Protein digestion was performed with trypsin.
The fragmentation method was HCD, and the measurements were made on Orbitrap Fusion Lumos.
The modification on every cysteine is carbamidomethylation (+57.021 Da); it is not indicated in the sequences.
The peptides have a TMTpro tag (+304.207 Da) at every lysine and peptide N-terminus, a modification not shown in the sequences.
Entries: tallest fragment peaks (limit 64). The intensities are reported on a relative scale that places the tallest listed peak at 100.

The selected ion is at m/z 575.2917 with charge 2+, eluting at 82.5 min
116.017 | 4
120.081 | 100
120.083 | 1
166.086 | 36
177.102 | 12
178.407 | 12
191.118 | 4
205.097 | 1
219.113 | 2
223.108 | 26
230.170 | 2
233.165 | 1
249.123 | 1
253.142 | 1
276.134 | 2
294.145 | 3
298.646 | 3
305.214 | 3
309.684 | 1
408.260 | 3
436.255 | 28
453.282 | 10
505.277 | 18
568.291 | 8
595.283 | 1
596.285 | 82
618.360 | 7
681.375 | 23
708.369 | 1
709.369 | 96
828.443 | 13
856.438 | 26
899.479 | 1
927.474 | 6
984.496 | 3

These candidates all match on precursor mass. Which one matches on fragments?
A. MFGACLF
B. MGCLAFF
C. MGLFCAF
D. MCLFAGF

Answer: D (MCLFAGF). Matches (b and y ions) = 3 for A, 3 for B, 3 for C and 9 for D.

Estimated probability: 0.99
Matched peaks: imm. F = 120.081; y1+ = 166.086; internal FA-CO = 191.118; y2-H2O+ = 205.097; internal FA = 219.113; y2+ = 223.108; y3-H2O+ = 276.134; y3+ = 294.145; whole tag = 305.214; a1+ = 408.260; b1+ = 436.255; a2+ = 568.291; b2+ = 596.285; a3+ = 681.375; b3+ = 709.369; a4+ = 828.443; b4+ = 856.438; a5+ = 899.479; b5+ = 927.474; b6+ = 984.496